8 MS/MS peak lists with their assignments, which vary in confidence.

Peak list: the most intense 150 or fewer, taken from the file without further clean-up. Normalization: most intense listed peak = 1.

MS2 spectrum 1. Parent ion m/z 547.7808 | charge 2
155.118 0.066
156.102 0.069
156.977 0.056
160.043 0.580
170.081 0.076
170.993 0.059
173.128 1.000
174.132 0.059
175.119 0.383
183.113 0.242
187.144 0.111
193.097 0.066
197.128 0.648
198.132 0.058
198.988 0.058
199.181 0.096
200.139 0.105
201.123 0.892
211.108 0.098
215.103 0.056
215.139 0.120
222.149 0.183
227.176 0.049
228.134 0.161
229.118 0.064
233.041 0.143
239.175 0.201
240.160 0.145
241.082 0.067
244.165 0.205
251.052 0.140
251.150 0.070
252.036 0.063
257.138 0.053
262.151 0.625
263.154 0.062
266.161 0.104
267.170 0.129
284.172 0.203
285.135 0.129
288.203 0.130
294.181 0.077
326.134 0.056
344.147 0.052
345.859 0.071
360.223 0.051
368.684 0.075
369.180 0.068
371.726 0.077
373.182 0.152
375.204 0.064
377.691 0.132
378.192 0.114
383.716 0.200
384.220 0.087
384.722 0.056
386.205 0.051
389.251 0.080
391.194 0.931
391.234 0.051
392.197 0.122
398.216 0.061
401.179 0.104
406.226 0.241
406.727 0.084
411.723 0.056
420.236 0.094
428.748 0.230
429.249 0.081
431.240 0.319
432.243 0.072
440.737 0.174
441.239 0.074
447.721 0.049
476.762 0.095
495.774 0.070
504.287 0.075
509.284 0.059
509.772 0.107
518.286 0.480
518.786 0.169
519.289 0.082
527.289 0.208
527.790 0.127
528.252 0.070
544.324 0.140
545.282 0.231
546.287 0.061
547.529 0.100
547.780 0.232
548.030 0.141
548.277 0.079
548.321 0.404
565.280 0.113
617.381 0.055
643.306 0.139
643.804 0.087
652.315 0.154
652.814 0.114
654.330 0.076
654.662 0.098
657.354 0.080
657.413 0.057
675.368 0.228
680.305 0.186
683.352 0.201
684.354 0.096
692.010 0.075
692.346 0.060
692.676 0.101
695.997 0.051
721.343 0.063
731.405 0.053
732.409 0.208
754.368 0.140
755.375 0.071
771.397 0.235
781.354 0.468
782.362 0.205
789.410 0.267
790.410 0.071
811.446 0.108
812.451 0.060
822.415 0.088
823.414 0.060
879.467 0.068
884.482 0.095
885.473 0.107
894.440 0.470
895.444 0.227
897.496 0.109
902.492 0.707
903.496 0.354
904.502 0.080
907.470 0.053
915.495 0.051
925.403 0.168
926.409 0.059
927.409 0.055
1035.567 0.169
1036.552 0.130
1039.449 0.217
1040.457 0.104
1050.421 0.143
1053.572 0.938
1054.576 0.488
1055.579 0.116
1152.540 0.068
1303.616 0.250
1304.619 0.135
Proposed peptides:
1. SLLTDC[Propionamide]FPK	75%
Fragment ions:
173.128: a2
174.132: a2 M+1
183.113: b2-H2O
201.123: b2
244.165: y2
391.234: y3
447.721: y7^2
547.780: precursor^2
548.277: precursor^2 M+1
565.280: y4
680.305: y5
781.354: y6
782.362: y6 M+1
894.440: y7
895.444: y7 M+1

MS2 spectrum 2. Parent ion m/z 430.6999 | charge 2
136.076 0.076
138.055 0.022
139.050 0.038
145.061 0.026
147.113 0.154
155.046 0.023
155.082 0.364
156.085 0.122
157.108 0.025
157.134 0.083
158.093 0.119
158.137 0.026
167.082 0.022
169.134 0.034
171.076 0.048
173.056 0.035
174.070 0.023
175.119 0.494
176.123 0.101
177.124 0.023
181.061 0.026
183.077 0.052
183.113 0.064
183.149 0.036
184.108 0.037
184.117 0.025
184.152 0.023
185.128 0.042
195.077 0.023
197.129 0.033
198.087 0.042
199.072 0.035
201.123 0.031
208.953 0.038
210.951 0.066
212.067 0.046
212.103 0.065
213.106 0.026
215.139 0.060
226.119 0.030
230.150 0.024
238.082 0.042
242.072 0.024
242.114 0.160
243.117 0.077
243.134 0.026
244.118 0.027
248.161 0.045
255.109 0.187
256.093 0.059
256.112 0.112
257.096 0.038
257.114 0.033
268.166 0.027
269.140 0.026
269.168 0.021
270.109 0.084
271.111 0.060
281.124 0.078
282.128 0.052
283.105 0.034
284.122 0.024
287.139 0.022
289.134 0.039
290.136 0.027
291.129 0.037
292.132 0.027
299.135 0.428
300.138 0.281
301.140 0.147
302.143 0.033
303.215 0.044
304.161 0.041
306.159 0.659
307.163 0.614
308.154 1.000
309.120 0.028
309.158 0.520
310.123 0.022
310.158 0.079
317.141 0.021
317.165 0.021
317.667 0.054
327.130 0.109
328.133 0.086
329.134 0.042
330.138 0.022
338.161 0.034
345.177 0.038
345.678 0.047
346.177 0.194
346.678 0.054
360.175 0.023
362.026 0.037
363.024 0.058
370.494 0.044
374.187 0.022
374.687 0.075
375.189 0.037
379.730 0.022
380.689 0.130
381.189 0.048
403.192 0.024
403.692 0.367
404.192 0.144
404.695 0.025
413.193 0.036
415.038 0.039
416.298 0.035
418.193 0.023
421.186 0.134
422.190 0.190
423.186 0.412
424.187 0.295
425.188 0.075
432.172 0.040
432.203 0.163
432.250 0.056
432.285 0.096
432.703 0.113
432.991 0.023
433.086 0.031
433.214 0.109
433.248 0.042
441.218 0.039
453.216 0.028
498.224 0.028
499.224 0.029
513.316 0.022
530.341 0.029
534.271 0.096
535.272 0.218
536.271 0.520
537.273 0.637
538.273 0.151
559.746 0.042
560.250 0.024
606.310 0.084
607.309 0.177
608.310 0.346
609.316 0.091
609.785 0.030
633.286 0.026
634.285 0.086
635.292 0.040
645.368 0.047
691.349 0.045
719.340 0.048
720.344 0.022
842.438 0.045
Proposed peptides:
1. GDT[Dehydrated]ALDMR	50%
2. GD[Dehydrated]TALDMR	40%
Positional isomers that this scan does not fully resolve.
Fragment ions (top candidate):
145.061: a2
155.046: b2-H2O
157.108: y1-H2O
158.093: y1-NH3
173.056: b2
175.119: y1
176.123: y1 M+1
177.124: y1 M+2
238.082: b3-H2O
256.093: b3
289.134: y2-NH3
299.135: a4
306.159: y2
309.120: b4-H2O
327.130: b4
421.186: y3
422.190: precursor-NH3^2
534.271: y4

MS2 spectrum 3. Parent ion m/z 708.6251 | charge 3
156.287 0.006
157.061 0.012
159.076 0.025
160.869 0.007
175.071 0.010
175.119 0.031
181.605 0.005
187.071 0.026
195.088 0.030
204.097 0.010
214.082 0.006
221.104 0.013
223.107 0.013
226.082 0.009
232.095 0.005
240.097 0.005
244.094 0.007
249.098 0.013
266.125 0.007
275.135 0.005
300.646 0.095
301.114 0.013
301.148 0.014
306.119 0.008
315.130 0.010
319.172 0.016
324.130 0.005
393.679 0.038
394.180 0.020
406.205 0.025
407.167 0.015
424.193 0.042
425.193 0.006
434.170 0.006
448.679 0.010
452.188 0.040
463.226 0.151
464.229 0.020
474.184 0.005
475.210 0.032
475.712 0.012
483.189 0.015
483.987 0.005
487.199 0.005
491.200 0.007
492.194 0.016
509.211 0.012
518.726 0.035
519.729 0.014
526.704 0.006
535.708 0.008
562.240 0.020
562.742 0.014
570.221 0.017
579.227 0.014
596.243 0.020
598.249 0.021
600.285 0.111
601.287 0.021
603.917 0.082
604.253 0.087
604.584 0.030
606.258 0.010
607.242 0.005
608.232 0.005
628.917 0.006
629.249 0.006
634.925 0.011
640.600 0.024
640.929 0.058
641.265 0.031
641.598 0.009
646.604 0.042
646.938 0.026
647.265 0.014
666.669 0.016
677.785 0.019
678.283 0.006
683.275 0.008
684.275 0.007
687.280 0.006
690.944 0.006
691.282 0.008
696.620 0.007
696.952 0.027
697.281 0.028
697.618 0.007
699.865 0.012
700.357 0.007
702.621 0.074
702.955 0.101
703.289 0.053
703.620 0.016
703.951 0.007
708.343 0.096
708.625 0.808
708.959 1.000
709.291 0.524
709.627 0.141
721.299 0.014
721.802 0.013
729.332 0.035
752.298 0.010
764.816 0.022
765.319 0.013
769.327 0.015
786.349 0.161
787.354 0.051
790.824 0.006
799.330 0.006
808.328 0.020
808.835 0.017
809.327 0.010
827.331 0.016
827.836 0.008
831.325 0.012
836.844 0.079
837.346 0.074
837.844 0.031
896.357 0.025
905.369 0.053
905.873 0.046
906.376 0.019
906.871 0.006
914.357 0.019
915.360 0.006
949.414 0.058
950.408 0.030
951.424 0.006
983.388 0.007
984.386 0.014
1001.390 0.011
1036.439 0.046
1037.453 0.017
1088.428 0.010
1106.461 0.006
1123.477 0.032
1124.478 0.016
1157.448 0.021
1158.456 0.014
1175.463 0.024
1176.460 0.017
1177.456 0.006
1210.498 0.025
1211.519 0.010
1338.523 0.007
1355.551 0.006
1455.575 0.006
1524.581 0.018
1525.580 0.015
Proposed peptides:
1. GEQHGSSSGSSSSYGQ[Deamidated]HGSGSR	99%
Bond coverage: 19 of 21
Order not shown by the fragments: G1-E2, G20-S21
Fragment ions:
157.061: internal SS-H2O
159.076: a2
175.071: internal SS
175.119: y1
187.071: b2
195.088: internal HG
214.082: internal GSS-H2O
232.095: internal GSS
266.125: internal QH
300.646: y6^2
301.148: y6^2 M+1
315.130: b3
319.172: y3
324.130: internal GQ[Deamidated]H
393.679: y8^2
394.180: y8^2 M+1
406.205: y4
424.193: a4
425.193: a4 M+1
448.679: b10-H2O^2
452.188: b4
463.226: y5
464.229: y5 M+1
475.210: y9^2
475.712: y9^2 M+1
491.200: b5-H2O
492.194: b11-H2O^2
509.211: b5
518.726: y10^2
535.708: b12-H2O^2
562.240: y11^2
562.742: y11^2 M+1
579.227: b13-H2O^2
596.243: b6
600.285: y6
601.287: y6 M+1
603.917: y19^3
604.253: y19^3 M+1
604.584: y19^3 M+2
646.604: y20^3
646.938: y20^3 M+1
677.785: y14^2
678.283: y14^2 M+1
683.275: b7
684.275: b7 M+1
702.621: precursor-H2O^3
702.955: precursor-H2O^3 M+1
703.289: precursor-H2O^3 M+2
703.620: precursor-H2O^3 M+3
708.625: precursor^3
708.959: precursor^3 M+1
709.291: precursor^3 M+2
709.627: precursor^3 M+3
721.299: y15^2
721.802: y15^2 M+1
729.332: y7
752.298: b8-H2O
764.816: y16^2
765.319: y16^2 M+1
769.327: y8-NH3
786.349: y8
787.354: y8 M+1
799.330: y17-H2O^2
808.328: y17^2
808.835: y17^2 M+1
827.331: b9
831.325: b17^2
836.844: y18^2
837.346: y18^2 M+1
837.844: y18^2 M+2
896.357: b10-H2O
905.369: y19^2
905.873: y19^2 M+1
906.376: y19^2 M+2
906.871: y19^2 M+3
914.357: b10
915.360: b10 M+1
949.414: y9
983.388: b11-H2O
1001.390: b11
1036.439: y10
1088.428: b12
1123.477: y11
1124.478: y11 M+1
1157.448: b13-H2O
1158.456: b13-H2O M+1
1175.463: b13
1176.460: b13 M+1
1177.456: b13 M+2
1210.498: y12
1338.523: b14
1524.581: b16
1525.580: b16 M+1

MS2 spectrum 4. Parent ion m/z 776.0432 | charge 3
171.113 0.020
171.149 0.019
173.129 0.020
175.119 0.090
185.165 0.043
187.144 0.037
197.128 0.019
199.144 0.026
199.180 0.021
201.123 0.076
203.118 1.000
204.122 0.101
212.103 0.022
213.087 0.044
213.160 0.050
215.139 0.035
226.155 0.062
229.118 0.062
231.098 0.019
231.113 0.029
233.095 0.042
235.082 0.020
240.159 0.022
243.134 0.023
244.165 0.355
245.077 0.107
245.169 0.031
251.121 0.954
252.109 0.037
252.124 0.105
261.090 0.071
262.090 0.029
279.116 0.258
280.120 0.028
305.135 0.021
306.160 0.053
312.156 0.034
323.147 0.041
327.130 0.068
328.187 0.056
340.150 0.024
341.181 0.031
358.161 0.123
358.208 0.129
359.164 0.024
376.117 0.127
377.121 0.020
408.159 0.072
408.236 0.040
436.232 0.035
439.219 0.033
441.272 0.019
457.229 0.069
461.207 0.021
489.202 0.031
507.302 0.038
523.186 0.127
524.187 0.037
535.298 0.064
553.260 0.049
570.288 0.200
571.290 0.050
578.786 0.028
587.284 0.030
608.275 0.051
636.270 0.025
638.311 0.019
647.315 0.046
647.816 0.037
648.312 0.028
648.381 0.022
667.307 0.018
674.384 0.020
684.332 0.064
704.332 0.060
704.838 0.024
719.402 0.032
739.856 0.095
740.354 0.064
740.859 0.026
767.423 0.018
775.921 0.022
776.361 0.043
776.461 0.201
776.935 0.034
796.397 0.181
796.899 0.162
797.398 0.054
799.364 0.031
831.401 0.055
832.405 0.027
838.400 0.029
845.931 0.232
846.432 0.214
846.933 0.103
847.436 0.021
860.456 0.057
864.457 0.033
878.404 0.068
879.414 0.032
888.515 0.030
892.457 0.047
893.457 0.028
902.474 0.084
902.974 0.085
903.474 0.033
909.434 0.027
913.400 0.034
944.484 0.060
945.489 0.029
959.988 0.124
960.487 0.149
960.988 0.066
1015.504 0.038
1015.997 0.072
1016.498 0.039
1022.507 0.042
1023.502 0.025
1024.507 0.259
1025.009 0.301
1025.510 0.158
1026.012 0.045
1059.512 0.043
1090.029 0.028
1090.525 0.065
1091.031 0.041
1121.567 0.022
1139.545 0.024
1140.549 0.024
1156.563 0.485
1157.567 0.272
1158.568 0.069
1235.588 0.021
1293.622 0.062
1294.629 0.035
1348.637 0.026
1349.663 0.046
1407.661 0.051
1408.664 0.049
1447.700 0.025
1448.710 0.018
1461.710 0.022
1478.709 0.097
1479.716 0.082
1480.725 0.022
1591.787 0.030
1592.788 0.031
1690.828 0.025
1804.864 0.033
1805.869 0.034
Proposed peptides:
1. FMEDIVLANHPDIFNPDNPK	99%
Bond coverage: 17 of 19
Order not shown by the fragments: P16-D17, P19-K20
Fragment ions:
185.165: internal IV-CO
201.123: internal DI-CO
212.103: internal NP
213.087: internal PD
213.160: internal IV
226.155: y2-H2O
229.118: internal DI
233.095: internal ME-CO
244.165: y2
245.077: internal ED
245.169: y2 M+1
251.121: a2
252.109: internal NH
252.124: a2 M+1
261.090: internal ME
279.116: b2
280.120: b2 M+1
323.147: internal ANH
327.130: internal NPD
328.187: internal DIV
340.150: internal EDI-H2O
341.181: y3-NH3
358.161: internal EDI
358.208: y3
359.164: internal EDI M+1
376.117: internal MED
377.121: internal MED M+1
408.159: b3
436.232: internal LANH
441.272: internal DIVL
457.229: internal EDIV
489.202: internal MEDI
523.186: b4
524.187: b4 M+1
553.260: y5-NH3
570.288: y5
571.290: y5 M+1
578.786: y10^2
587.284: internal PDIFN
608.275: a5
636.270: b5
638.311: y11-H2O^2
647.315: y11^2
647.816: y11^2 M+1
667.307: y6-NH3
684.332: y6
704.332: y12^2
704.838: y12^2 M+1
739.856: y13^2
740.354: y13^2 M+1
740.859: y13^2 M+2
796.397: y14^2
796.899: y14^2 M+1
797.398: y14^2 M+2
831.401: y7
832.405: y7 M+1
845.931: y15^2
846.432: y15^2 M+1
846.933: y15^2 M+2
847.436: y15^2 M+3
902.474: y16^2
902.974: y16^2 M+1
903.474: y16^2 M+2
944.484: y8
945.489: y8 M+1
959.988: y17^2
960.487: y17^2 M+1
960.988: y17^2 M+2
1015.997: y18-NH3^2
1016.498: y18-NH3^2 M+1
1024.507: y18^2
1025.009: y18^2 M+1
1025.510: y18^2 M+2
1026.012: y18^2 M+3
1059.512: y9
1090.029: y19^2
1090.525: y19^2 M+1
1091.031: y19^2 M+2
1139.545: y10-NH3
1140.549: y10-NH3 M+1
1156.563: y10
1157.567: y10 M+1
1158.568: y10 M+2
1293.622: y11
1294.629: y11 M+1
1407.661: y12
1408.664: y12 M+1
1478.709: y13
1479.716: y13 M+1
1480.725: y13 M+2
1591.787: y14
1592.788: y14 M+1

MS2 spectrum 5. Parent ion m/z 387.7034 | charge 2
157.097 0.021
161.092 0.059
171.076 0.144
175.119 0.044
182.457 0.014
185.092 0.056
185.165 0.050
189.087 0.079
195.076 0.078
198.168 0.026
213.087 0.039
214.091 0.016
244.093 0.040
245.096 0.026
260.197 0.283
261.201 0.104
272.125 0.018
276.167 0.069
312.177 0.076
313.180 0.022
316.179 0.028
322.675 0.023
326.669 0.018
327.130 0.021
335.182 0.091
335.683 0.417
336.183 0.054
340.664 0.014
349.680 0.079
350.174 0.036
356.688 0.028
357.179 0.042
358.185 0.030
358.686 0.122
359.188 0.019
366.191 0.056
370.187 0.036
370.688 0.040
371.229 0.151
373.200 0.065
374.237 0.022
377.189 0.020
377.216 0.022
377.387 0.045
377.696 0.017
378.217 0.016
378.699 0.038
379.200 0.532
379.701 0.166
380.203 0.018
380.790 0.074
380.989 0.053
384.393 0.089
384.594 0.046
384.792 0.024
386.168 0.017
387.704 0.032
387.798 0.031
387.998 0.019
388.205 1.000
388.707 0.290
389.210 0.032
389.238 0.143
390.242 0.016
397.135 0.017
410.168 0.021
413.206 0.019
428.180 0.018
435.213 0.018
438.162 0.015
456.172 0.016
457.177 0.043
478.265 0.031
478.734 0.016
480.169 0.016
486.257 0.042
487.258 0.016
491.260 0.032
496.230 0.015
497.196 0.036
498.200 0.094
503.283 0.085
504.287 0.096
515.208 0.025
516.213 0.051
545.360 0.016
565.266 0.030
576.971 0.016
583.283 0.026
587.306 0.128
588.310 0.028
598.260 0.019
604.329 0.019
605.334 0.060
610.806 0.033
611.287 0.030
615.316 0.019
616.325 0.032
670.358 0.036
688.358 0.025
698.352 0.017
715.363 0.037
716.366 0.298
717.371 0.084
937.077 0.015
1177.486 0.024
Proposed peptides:
1. S[Dehydrated]TTNELK	50%
2. ST[Dehydrated]TNELK	35%
Positional isomers that this scan does not fully resolve.
Fragment ions (top candidate):
171.076: b2
260.197: y2
261.201: y2 M+1
272.125: b3
357.179: internal NEL
371.229: y3-H2O
378.699: precursor-H2O^2
387.704: precursor^2
486.257: y4-NH3
487.258: y4-NH3 M+1
497.196: b5-H2O
503.283: y4
515.208: b5
587.306: y5-NH3
588.310: y5-NH3 M+1
604.329: y5
688.358: y6-NH3

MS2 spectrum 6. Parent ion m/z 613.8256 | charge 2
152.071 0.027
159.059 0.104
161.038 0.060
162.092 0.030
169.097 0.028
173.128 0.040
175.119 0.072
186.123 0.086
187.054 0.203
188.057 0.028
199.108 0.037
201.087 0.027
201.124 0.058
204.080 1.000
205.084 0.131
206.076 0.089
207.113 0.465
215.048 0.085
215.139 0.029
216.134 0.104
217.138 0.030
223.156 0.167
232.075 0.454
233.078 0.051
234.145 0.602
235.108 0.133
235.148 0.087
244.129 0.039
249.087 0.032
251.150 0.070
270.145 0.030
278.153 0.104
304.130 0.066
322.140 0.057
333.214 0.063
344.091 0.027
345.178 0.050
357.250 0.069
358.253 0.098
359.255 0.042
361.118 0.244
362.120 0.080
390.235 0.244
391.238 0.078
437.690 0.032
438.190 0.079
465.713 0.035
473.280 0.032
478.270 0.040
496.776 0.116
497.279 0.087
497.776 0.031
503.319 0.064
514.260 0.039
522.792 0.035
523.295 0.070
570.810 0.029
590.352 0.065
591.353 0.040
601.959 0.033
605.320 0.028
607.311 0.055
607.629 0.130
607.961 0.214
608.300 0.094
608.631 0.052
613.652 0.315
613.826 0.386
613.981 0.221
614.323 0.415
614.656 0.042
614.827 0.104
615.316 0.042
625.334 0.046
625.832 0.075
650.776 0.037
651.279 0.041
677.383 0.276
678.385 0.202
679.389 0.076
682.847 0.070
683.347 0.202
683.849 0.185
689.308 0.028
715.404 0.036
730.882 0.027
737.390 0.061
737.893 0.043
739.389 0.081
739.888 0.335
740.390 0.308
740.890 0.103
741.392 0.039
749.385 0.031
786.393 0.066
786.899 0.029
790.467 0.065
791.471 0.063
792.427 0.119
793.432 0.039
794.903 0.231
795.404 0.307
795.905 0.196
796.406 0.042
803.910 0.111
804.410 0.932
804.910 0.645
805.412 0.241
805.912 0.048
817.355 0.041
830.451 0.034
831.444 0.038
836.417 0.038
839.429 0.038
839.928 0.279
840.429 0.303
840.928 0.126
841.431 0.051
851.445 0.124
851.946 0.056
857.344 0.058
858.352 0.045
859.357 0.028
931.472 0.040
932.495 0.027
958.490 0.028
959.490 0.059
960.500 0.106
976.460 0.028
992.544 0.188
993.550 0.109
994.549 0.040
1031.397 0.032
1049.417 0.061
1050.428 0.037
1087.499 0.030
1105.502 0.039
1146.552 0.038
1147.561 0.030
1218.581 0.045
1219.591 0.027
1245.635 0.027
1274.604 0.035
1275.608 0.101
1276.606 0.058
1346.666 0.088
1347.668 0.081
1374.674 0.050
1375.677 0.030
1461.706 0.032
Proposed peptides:
1. SFSLK[Carbamidomethyl]ESIMK	40%
Fragment ions:
207.113: a2
235.108: b2
278.153: y2
304.130: b3-H2O
322.140: b3
478.270: y4
496.776: y8^2
497.279: y8^2 M+1
497.776: y8^2 M+2
607.311: y5
613.826: precursor^2
614.323: precursor^2 M+1
614.827: precursor^2 M+2
749.385: b6
792.427: y6
793.432: y6 M+1
836.417: b7
992.544: y8
993.550: y8 M+1
994.549: y8 M+2

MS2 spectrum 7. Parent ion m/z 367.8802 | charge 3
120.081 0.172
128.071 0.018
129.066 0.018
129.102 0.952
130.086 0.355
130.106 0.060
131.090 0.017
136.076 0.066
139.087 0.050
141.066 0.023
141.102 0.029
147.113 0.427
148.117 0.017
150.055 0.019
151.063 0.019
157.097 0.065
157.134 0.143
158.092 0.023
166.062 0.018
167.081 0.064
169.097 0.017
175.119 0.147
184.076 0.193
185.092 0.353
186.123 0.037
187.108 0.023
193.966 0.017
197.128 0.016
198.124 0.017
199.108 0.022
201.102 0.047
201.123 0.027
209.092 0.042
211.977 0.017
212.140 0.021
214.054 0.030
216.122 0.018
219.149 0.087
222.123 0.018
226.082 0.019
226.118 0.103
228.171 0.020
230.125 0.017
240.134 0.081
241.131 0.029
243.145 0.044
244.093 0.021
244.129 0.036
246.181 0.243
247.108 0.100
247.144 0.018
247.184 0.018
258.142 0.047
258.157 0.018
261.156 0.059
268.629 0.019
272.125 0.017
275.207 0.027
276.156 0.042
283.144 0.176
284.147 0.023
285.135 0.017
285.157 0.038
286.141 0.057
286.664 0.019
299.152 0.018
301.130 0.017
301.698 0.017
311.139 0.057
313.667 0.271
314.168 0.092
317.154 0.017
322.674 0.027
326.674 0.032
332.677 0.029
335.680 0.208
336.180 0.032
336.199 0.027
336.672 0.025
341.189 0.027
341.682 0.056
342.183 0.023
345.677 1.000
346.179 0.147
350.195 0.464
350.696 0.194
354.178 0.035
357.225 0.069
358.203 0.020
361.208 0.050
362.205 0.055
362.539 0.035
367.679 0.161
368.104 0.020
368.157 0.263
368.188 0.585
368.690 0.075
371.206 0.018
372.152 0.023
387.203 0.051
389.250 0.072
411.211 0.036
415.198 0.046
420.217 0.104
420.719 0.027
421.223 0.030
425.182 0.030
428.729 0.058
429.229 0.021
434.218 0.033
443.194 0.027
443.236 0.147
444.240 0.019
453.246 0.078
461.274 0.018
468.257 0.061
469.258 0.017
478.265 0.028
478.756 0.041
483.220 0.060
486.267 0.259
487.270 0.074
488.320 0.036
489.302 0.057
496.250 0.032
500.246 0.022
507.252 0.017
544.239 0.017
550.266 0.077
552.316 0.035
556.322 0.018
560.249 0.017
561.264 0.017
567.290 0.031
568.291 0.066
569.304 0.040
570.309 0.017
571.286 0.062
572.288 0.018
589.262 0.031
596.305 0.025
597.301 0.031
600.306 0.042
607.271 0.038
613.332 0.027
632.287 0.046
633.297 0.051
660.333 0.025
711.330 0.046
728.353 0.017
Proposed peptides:
1. KQNELKN[Deamidated]VK	98%
Bond coverage: 6 of 8
Order not shown by the fragments: K1-N3
Fragment ions:
120.081: b2-H2O^2
129.102: y1-H2O
130.086: y1-NH3
130.106: y1-H2O M+1
131.090: y1-NH3 M+1
147.113: y1
148.117: y1 M+1
228.171: y2-H2O
240.134: b2-NH3
246.181: y2
247.184: y2 M+1
301.698: y5^2
354.178: b3-NH3
361.208: y3
362.205: precursor-NH3^3
362.539: precursor-NH3^3 M+1
371.206: b3
372.152: internal QNE
420.217: b7-NH3^2
420.719: b7-NH3^2 M+1
428.729: b7^2
429.229: b7^2 M+1
478.265: b8^2
478.756: y8-NH3^2
483.220: b4-NH3
489.302: y4
500.246: b4
596.305: b5-NH3
613.332: b5

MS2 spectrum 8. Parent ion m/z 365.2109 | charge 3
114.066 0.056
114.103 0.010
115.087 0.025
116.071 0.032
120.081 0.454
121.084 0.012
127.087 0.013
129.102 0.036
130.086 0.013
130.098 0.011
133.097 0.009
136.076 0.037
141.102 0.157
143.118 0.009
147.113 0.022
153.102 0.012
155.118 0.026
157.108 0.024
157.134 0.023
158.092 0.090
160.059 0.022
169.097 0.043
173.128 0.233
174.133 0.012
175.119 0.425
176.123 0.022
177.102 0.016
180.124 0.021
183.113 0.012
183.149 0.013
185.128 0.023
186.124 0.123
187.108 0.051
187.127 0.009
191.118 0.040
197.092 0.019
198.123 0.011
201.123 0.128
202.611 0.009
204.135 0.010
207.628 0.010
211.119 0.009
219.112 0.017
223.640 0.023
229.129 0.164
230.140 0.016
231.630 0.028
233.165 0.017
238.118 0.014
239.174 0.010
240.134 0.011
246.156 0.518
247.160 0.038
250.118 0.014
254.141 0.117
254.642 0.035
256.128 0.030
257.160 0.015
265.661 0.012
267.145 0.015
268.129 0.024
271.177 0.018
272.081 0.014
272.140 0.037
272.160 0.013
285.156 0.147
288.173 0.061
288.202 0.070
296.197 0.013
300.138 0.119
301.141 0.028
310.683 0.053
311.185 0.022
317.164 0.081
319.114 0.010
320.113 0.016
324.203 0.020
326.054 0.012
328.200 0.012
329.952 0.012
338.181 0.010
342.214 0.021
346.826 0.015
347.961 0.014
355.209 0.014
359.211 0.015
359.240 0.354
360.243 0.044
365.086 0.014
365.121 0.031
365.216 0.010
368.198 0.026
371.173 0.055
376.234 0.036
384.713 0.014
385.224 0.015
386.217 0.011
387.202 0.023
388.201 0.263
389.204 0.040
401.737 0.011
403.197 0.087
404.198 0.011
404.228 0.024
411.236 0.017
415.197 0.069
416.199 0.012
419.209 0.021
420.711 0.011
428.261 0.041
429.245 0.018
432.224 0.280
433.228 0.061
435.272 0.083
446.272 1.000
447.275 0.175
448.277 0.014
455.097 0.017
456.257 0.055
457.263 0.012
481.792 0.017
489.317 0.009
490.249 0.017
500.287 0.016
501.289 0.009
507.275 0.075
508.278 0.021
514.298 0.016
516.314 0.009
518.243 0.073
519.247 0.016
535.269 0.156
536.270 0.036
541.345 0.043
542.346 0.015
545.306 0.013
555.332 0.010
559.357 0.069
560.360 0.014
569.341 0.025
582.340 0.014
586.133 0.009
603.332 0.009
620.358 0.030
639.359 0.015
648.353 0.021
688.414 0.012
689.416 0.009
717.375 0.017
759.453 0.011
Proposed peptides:
1. MK[Carbamidomethyl]AFLSLAR	60%
2. [Carbamidomethyl]-MKAFLSLAR	10%
Positional isomers that this scan does not fully resolve.
Fragment ions (top candidate):
120.081: immonium F
121.084: immonium F M+1
157.108: y1-H2O
157.134: internal LA-CO
158.092: y1-NH3
173.128: internal LS-CO
174.133: internal LS-CO M+1
175.119: y1
176.123: y1 M+1
180.124: y3^2
183.113: internal LS-H2O
185.128: internal LA
191.118: internal AF-CO
201.123: internal LS
219.112: internal AF
223.640: y4^2
229.129: y2-NH3
246.156: y2
247.160: y2 M+1
257.160: internal K[Carbamidomethyl]A
271.177: y5-H2O^2
272.160: internal SLA
300.138: b2-NH3
301.141: b2-NH3 M+1
317.164: b2
342.214: y3-NH3
359.211: precursor-H2O^3
359.240: y3
360.243: y3 M+1
368.198: b6^2
371.173: b3-NH3
388.201: b3
389.204: b3 M+1
404.228: internal K[Carbamidomethyl]AF
428.261: y4-H2O
429.245: y4-NH3
446.272: y4
447.275: y4 M+1
448.277: y4 M+2
481.792: y8^2
507.275: a4
508.278: a4 M+1
518.243: b4-NH3
519.247: b4-NH3 M+1
535.269: b4
536.270: b4 M+1
541.345: y5-H2O
542.346: y5-H2O M+1
559.357: y5
560.360: y5 M+1
620.358: a5
648.353: b5
688.414: y6-H2O
689.416: y6-H2O M+1
717.375: b6-H2O
759.453: y7-H2O

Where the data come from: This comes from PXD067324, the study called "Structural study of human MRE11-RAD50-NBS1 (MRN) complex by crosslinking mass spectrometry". This one is from Homo sapiens. Crosslinking mass spectrometry of purified recombinant human MRE11-RAD50-NBS1 (MRN) complex bound to DNA in the presence of ATM, to support cryo-EM structural models of DNA end sensing. One crosslinked gel sample was injected twice with two stepped collision energy settings. MRN (Expi293F) with 80 bp dsDNA, ATP and ATM crosslinked with BS3, SDS-PAGE, in-gel trypsin digestion, C18 StageTips; EASY-nLC 1200 55 cm C18 column, Orbitrap Exploris 480 DDA top10, stepped HCD; xiSEARCH crosslink search. Enzyme used for proteolysis: trypsin. Spectra were acquired on Orbitrap Exploris 480. The peak lists were processed by MaxQuant, which moves fragments of known charge to their 1+ m/z.